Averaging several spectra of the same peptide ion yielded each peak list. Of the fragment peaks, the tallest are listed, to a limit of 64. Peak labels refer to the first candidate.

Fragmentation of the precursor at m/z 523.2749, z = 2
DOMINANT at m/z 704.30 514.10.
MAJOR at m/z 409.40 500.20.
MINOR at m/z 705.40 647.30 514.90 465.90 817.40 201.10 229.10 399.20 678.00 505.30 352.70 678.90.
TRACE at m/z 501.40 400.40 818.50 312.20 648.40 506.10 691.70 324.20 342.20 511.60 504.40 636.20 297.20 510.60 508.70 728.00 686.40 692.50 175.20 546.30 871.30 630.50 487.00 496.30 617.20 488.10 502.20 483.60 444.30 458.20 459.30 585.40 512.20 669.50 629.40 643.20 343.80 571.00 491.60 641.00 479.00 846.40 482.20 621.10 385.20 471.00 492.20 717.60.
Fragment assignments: y1 at 175.20; y2 at 312.20; y4 at 500.20; y6 at 704.30; y6²⁺ at 352.70; y7 at 817.40; y7²⁺ at 409.40; y8²⁺ at 465.90; b2 at 229.10; b3 at 342.20; b5 at 546.30; y4-H2O at 482.20; y6-H2O at 686.40; a2 at 201.10; y3 or b4 at 399.20; y5 or b6 at 647.30; precursor-H2O²⁺ at 514.10; y4 13C at 501.40; y6 13C at 705.40; y7 13C at 818.50
Assignment: DLLGFTSHR
Chance of being right: 99%
Lower-ranked matches: n/a
Protein: RNA cytidine acetyltransferase (nat10, P87115) | Residues: 62-70 | Species: Schizosaccharomyces pombe | Order not fixed by the main ion series: G4-F5, T6-S7

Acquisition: The sample comes from Schizosaccharomyces pombe. Which fragmentation method? CID. Expect fragment mass errors of up to 0.5 m/z.